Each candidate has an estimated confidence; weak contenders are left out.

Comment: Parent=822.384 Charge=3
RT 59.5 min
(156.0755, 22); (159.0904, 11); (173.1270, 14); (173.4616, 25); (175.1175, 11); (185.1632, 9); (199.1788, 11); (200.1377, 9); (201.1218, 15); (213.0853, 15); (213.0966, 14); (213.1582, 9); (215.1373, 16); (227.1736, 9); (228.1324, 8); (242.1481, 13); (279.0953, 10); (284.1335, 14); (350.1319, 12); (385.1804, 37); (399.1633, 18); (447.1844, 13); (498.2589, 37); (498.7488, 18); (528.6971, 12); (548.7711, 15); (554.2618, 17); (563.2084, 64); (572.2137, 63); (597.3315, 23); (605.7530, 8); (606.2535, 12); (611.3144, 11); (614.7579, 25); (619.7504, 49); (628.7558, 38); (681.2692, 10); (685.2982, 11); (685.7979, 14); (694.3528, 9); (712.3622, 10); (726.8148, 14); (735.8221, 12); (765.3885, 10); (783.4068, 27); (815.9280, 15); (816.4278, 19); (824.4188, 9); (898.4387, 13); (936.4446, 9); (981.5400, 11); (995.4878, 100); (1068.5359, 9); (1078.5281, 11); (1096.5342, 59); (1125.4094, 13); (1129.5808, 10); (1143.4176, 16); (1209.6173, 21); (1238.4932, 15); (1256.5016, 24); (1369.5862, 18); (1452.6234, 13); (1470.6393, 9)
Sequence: DGSFHHTC(cam)GGSLITPDWVLTAGH
Match probability: 0.99
PTMs: carbamidomethylation on C8
Share of listed intensity explained: 77%
Cleavages seen: 14 of 22
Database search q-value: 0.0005
Measured neutral mass: 2464.130 Da
Identified fragments:
156.0755  y1
159.0904  imm. W
173.1270  int(SL-CO)
185.1632  int(VL-CO)
199.1788  int(LI-CO)
201.1218  int(SL)
213.0853  int(PD)
213.0966  y2
213.1582  int(VL)
215.1373  int(IT)
227.1736  int(LI)
284.1335  y3
385.1804  y4
399.1633  int(PDW)
498.2589  y5
528.6971  b10²⁺
548.7711  y10²⁺
563.2084  b11-H2O²⁺
572.2137  b11²⁺
597.3315  y6
611.3144  int(PDWVL)
619.7504  b12-H2O²⁺
628.7558  b12²⁺
681.2692  b6
685.2982  b13²⁺
685.7979  b13²⁺ isotope
712.3622  int(PDWVLT)
726.8148  b14-H2O²⁺
735.8221  b14²⁺
783.4068  y7
898.4387  y8
995.4878  y9
1078.5281  y10-H2O
1096.5342  y10
1125.4094  b11-H2O
1143.4176  b11
1209.6173  y11
1238.4932  b12-H2O
1256.5016  b12
1369.5862  b13
1452.6234  b14-H2O
1470.6393  b14

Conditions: Sample details: organism: mouse gut microbiome with Escherichia coli spike-in; material: feces peptides spiked with E. coli peptides; treatment: 13C-labeled E. coli peptide spike-in; dose: 50 atom% 13C. Enzyme: trypsin. Tandem mass spectra were obtained on Orbitrap Fusion by means of HCD fragmentation.